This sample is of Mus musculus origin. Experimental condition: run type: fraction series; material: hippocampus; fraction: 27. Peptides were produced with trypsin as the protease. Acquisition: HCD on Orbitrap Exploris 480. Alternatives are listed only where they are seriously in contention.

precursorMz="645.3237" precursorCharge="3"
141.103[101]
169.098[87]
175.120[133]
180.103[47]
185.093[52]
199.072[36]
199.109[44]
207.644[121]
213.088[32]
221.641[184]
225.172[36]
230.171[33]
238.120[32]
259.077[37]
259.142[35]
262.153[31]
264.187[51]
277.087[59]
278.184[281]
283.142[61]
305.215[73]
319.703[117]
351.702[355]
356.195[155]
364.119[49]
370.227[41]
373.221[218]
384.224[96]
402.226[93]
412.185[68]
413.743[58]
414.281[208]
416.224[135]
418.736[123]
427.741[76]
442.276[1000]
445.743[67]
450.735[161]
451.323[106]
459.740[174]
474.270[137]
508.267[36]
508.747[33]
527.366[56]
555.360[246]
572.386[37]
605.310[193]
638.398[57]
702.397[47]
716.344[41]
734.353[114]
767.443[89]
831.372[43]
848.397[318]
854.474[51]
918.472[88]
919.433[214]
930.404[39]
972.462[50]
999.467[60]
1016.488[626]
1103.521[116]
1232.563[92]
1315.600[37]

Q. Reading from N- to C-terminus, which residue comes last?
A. Arginine, i.e. R.

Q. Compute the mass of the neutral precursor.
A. First m/z − 1.00728, then × 3: 1932.949 Da.

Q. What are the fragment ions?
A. {"y1": 175.12, "y3": 373.22, "y4": 474.27, "y5": 605.31, "y6": 734.35, "y7": 848.40, "y8": 919.43, "y9": 1016.49, "y9 2+": 508.75, "y10": 1103.52, "y11": 1232.56, "b1": 442.28, "b1 2+": 221.64, "b2": 555.36, "b2 2+": 278.18, "b3": 702.40, "b3 2+": 351.70, "b4 2+": 416.22, "b5": 918.47, "b5 2+": 459.74, "b6 2+": 508.27, "y2-NH3": 259.14, "y3-NH3": 356.20, "y6-H2O": 716.34, "y7-NH3": 831.37, "y9-NH3": 999.47, "y12-CH4SO": 1315.60, "b3-CH4SO": 638.40, "b4-CH4SO": 767.44, "b5-CH4SO": 854.47, "b5-H2O 2+": 450.74, "a1": 414.28, "a2": 527.37, "PA-CO internal": 141.10, "PA internal": 169.10, "SP internal": 185.09, "TP internal": 199.11, "M(ox)E-H2O internal": 259.08, "M(ox)E internal": 277.09, "PAN internal": 283.14, "M(ox)ES internal": 364.12, "PANE internal": 412.19, "tag ion": 305.22}

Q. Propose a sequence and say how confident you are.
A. (tmtpro)-HLM(ox)ESPANEMTPTR 99%

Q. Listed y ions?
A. y1, y3, y4, y5, y6, y7, y8, y9, y10 and y11.

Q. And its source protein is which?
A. Cytosol aminopeptidase (Lap3, Q9CPY7), residues 201 to 214.